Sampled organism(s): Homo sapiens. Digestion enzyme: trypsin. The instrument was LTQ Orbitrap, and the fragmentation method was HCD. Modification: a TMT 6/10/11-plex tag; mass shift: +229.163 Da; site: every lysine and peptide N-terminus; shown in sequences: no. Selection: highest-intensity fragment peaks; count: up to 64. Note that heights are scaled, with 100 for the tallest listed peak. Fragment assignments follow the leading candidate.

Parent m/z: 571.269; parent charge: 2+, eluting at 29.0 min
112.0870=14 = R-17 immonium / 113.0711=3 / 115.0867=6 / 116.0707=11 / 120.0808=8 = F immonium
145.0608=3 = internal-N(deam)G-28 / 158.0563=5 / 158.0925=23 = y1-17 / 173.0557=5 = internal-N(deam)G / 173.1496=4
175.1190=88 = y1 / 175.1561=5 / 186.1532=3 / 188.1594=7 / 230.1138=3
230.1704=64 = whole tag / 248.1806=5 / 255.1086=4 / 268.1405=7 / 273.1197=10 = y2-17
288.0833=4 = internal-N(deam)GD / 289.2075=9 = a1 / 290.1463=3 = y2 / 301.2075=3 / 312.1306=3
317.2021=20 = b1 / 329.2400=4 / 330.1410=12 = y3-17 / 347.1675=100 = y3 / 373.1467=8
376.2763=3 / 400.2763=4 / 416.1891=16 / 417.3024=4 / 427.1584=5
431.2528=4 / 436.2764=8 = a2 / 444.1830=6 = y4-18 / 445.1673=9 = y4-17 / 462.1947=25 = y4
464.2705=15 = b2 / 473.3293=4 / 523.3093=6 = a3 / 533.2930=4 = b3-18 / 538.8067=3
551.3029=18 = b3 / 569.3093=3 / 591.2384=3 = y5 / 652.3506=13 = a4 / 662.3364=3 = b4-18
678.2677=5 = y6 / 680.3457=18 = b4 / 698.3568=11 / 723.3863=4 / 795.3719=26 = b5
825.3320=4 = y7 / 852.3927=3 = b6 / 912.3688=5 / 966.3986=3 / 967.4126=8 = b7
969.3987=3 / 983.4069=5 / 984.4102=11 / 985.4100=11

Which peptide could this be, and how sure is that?
SFSEN(deam)GDR [near certain, 99%]

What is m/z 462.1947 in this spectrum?
The peak at m/z 462.1947 is assigned to y4, which represents the last 4 residues (NGDR), charge 1+.

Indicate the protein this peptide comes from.
mRNA decay activator protein ZFP36L2 (ZFP36L2, P47974), residues 123 to 130.